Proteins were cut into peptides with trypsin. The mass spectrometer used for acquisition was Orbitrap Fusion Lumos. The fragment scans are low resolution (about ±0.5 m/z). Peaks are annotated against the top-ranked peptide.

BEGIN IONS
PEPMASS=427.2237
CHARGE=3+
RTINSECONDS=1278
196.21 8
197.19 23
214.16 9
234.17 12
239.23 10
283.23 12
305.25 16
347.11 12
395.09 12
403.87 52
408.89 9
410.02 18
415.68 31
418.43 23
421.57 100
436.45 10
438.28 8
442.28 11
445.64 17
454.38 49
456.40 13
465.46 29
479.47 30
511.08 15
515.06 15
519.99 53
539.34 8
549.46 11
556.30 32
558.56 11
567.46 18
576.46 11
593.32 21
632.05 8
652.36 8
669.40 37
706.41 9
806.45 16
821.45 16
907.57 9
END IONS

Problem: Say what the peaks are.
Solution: a_2 at 214.16, y_2 at 234.17, y_3 at 305.25, y_9+++ at 347.11, y_7++ at 403.87, parent-H2O+++ at 421.57, y_4 at 442.28, y_8++ at 454.38, b_8-H2O++ at 479.47, y_9++ at 519.99, y_5 at 556.30, b_10++ or y_10-H2O++ at 567.46, y_10++ at 576.46, b_5-H2O at 593.32, y_6-NH3 at 652.36, y_6 at 669.40, b_6-H2O at 706.41, y_7 at 806.45, b_7-NH3 at 821.45, y_8 at 907.57

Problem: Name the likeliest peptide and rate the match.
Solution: QLMTHINHASK - very strong

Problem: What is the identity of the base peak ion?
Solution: mz=421.57; ion=parent-H2O+++; description=the whole peptide after loss of water

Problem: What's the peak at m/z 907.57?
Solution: The ion at m/z 907.57 is y_8, corresponding to the last 8 residues (THINHASK), charge 1+.

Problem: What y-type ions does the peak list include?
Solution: y2, y3, y4, y5, y6, y7, y8, y9 and y10.

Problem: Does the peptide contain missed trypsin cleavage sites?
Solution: Zero missed sites.